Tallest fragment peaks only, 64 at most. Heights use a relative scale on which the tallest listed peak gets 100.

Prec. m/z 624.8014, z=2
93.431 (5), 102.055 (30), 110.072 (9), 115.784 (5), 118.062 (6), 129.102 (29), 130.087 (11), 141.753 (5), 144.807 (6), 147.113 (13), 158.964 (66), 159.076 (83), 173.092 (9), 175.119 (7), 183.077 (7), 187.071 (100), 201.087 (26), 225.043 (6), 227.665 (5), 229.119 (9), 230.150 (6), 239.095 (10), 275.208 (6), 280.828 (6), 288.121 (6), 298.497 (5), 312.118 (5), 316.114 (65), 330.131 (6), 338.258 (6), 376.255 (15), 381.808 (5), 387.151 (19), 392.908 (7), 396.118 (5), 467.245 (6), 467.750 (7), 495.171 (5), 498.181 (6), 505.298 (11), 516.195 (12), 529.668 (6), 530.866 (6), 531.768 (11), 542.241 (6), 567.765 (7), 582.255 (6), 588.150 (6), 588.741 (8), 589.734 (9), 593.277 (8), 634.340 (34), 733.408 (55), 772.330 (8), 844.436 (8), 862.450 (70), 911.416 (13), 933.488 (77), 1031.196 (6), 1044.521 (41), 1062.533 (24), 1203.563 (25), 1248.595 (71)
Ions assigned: 147.11 y1 +K; 275.21 y2 +K; 376.26 y3 +T; 505.30 y4 +E; 634.34 y5 +E; 733.41 y6 +V; 862.45 y7 +E; 933.49 y8 +A; 467.25 y8^2+; 1062.53 y9 +E; 531.77 y9^2+; 187.07 b2 +DA; 316.11 b3 +E; 387.15 b4 +A; 516.20 b5 +E; 129.10 y1-18; 130.09 y1-17; 844.44 y7-18; 1044.52 y9-18; 498.18 b5-18; 159.08 a2; 288.12 a3; 1248.60 prec; 173.09 AE-28 internal; 183.08 AE-18 internal; 201.09 AE internal; 229.12 EV internal; 230.15 TK internal; 312.12 EAE-18 internal; 330.13 EAE internal; 102.06 immonium E; 467.75 y8^2+ isotope
Possible sequences:
1) DAEAEVEETKK (near certain, 99%)
Elemental formula: C51H85N13O23
Monoisotopic mass: 1247.5881 Da
Share of listed intensity explained: 76%
Bond coverage: 9 of 10
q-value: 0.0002
Protein match: DNA-directed RNA polymerase subunit Rpo6 (rpoK, A0A060HNC6)
Position in protein: 25-35
Taxon: Nitrososphaera viennensis
Measured neutral mass: 1247.588 Da
Order not fixed by the main ion series: D1-A2

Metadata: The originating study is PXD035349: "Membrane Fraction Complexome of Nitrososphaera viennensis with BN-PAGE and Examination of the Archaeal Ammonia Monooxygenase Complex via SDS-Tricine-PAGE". Species of origin: Nitrososphaera viennensis EN76. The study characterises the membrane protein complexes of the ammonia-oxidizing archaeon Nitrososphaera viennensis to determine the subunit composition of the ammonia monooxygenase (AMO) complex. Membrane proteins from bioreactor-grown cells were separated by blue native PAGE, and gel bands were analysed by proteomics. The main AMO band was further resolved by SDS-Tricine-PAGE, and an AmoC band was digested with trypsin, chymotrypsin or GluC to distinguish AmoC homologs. Conditions of this sample: strain: EN76; material: membrane fraction; medium: freshwater medium with ammonium chloride and pyruvate; setting: continuous bioreactor culture; extract: n-dodecyl-beta-D-maltoside solubilised membrane proteins, gel bands. Enzymatic digestion was performed using trypsin. Run on Q Exactive HF. Processing: isotope clusters collapsed and converted to charge 1; other peaks left as measured.